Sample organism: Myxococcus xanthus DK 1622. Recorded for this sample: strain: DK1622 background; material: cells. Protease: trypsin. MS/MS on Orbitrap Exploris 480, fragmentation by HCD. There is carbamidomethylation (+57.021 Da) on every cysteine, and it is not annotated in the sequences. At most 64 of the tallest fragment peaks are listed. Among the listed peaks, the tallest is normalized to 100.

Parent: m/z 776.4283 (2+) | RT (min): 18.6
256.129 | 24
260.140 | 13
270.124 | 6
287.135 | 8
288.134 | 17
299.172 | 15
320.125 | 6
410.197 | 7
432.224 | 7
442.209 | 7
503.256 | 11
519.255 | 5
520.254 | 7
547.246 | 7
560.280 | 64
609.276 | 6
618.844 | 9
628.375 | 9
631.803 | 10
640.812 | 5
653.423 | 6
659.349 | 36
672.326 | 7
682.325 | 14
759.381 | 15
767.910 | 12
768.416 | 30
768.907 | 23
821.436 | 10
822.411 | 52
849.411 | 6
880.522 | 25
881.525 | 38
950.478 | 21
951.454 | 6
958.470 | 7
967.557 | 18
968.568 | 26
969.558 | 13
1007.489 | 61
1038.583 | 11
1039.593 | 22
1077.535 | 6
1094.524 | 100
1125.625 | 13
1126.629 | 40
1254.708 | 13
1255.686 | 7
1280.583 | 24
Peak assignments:
y(9) 880.522
y(10) 967.557
y(11) 1038.583
y(12) 1125.625
b(4) 299.172
b(8) 672.326
y(13)-NH3^2 618.844
b(5)-NH3 410.197
prec-NH3^2 767.910
Ranked matches:
1) AGVAQSASPGVLAAQPK - 0.90
Modified residues: none; Chemical formula: C67H114N20O22; Intensity explained: 13%; Backbone bonds with an ion: 5 of 16; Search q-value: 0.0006; Protein match: Serine/threonine protein kinase (MXAN_0871, Q1DDZ1); Neutral mass: 1550.842 Da